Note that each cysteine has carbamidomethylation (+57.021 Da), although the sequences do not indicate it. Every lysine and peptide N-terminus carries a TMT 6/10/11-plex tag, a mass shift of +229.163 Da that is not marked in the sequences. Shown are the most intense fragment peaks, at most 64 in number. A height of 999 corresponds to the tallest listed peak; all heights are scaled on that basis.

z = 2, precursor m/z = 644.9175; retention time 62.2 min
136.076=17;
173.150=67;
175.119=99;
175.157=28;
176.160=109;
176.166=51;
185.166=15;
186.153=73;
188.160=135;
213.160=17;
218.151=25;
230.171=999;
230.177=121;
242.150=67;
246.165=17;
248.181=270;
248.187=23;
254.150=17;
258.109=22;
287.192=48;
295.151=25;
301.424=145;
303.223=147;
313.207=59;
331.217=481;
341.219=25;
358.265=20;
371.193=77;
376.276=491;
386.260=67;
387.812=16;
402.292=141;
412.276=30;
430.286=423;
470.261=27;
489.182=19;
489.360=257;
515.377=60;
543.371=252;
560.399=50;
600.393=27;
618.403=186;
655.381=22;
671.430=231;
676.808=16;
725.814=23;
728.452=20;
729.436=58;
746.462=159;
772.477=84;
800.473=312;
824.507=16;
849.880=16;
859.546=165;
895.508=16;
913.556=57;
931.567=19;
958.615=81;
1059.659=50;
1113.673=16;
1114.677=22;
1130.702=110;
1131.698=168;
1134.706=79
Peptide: TVLQELK (prob. 80%); or TVLQEIK (prob. 20%)
These differ only by I and L, which have the same mass.
Observed mass: 1287.820 Da
Labelled peaks (first sequence):
185.17 int VL-CO
213.16 int VL
230.17 whole tag
242.15 int LQ
258.11 int QE
303.22 a1
331.22 b1
341.22 int VLQ
358.27 y1-H2O
371.19 int LQE
376.28 y1
402.29 a2
412.28 b2-H2O
430.29 b2
470.26 int VLQE
489.36 y2
515.38 a3
543.37 b3
600.39 y3-H2O
618.40 y3
671.43 b4
728.45 y4-H2O
729.44 y4-NH3
746.46 y4
772.48 a5
800.47 b5
859.55 y5
913.56 b6
958.62 y6

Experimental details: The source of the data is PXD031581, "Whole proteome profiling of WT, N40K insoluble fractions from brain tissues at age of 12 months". Sample species: Mus musculus. Recorded for this sample: run type: fraction series; material: hippocampus; time: 12 months of age; extract: RIPA-insoluble fraction (8 M urea, 2% SDS); tmt mix: wild type and N40K transgenic; fraction: 15. Digest: trypsin. Spectra from Q Exactive HF, fragmentation method HCD.